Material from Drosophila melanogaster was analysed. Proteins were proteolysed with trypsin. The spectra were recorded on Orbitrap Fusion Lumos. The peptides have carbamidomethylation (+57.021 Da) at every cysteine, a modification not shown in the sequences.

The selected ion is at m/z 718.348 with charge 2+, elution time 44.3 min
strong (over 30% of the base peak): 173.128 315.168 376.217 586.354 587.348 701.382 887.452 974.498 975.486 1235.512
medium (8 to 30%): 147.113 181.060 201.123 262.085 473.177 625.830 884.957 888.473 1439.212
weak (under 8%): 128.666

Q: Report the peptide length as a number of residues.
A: 12 residues in total.

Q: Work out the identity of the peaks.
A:
y1 +K: 147.11
y3 +TQ: 376.22
y5 +PI: 586.35
y6 +D: 701.38
y7 +W: 887.45
y8 +S: 974.50
b2 +SI: 201.12
b3 +N: 315.17
a2: 173.13
int(NM(ox)): 262.09

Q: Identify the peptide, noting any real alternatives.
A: SINM(ox)SWDPITQK
Match probability: 0.99

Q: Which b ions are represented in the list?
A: b2 and b3.

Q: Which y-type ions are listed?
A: y1, y3, y5, y6, y7 and y8.